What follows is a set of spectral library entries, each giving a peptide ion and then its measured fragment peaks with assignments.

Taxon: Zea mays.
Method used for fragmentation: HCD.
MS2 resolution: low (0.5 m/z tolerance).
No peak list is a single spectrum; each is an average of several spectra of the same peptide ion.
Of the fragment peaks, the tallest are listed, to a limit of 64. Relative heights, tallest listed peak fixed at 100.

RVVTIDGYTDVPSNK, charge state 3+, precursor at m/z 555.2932
348.24=16 <y3>
355.24=21 <b3>
438.35=19 <b4-H2O>
534.36=10
544.41=38 <y5>
569.49=34 <b5>
570.41=12 <b5 M+1>
659.44=33 <y6>
684.49=52 <b6>
685.49=15 <b6 M+1>
741.53=100 <b7>
742.50=30 <b7 M+1>
760.47=47 <y7>
761.49=13 <y7 M+1>
876.56=18 <a8>
904.59=33 <b8>
1102.62=10 <b10-H2O>
ID confidence: 99%

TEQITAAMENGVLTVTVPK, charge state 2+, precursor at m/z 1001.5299
325.27=38 <y3-H2O>
444.31=75 <y4>
472.31=42 <b4>
495.34=20
513.33=32
531.32=24
543.43=37 <y5>
566.40=22
573.39=26 <b5>
626.43=43 <b6-H2O>
644.45=61 <y6 or b6>
698.50=24 <b7-NH3>
715.48=42 <b7>
757.57=57 <y7>
828.53=17 <b8-H2O>
846.58=21 <b8>
869.51=18
897.53=19
1027.67=50 <y10>
1028.70=23 <y10 M+1>
1069.64=19
1156.71=71 <y11>
1157.73=26 <y11 M+1>
1287.78=86 <y12>
1288.78=37 <y12 M+1>
1358.83=100 <y13>
1359.82=41 <y13 M+1>
1429.86=59 <y14>
1430.89=28 <y14 M+1>
1530.90=80 <y15>
1531.90=45 <y15 M+1>
ID confidence: 99%

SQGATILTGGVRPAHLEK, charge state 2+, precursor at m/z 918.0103
240.11=8
304.06=100
343.10=6
522.17=10
530.16=13 <a6>
540.28=32 <b6-H2O>
598.28=20
671.42=9 <b7>
694.31=24 <y6>
695.65=16
810.58=32 <y16²⁺>
845.10=36 <b17²⁺>
854.40=8
909.15=50 <precursor-H2O²⁺>
910.04=10
1063.54=48 <y10>
1064.51=14 <y10 M+1>
1131.57=8
1141.62=21 <b12>
1146.54=12 <y11-H2O>
1149.54=19
1164.59=87 <y11>
1165.55=37 <y11 M+1>
1277.68=94 <y12>
1278.66=40 <y12 M+1>
1390.80=34 <y13>
1391.85=11 <y13 M+1>
1446.77=12 <b15>
1491.94=32 <y14>
1492.84=10 <y14 M+1>
ID confidence: 99%